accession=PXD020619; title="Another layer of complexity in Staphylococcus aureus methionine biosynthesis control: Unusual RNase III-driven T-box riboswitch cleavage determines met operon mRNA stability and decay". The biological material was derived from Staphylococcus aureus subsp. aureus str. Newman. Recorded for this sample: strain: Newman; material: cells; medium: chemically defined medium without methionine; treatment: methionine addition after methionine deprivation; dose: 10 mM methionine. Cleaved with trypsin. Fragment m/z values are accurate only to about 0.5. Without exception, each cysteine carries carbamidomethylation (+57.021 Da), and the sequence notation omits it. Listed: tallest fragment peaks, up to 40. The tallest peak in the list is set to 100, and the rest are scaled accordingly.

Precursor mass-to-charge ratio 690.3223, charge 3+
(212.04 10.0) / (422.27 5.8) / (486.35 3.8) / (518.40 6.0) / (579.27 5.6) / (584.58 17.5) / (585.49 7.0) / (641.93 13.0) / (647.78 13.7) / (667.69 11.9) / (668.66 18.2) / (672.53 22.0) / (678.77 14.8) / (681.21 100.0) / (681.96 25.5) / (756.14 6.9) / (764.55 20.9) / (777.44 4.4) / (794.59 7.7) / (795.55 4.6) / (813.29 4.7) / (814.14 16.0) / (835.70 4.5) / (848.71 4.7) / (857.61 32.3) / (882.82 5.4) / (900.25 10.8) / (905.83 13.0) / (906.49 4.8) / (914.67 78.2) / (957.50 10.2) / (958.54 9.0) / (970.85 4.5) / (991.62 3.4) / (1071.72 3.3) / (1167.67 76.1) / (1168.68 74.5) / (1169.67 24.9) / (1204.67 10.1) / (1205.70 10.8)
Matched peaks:
ion	m/z
y6	756.14
y7^2+ +S	422.27
y8^2+ +K	486.35
y10^2+ +AD	579.27
y13^2+ +QEL	764.55
y14^2+ +V	814.14
y15^2+ +S	857.61
y16^2+ +N	914.67
y17^2+ +I	970.85
y17^3+	647.78
y16-H2O^2+ or y16-NH3^2+	905.83
Candidate: AGINSVQELADKSEADM[+15.9949]M[+15.9949]K
Chance of being right: 0.99
PTMs: oxidation on M17 and oxidation on M18
Molecular formula: C83H141N23O34S2
Protein match: DNA-directed RNA polymerase subunit alpha (rpoA, A6QJ66)
Protein positions: 269-287
Neutral mass: 2067.945 Da
Stretches of unproven order: A1-G2, Q7-L9, A10-D11, E14-K19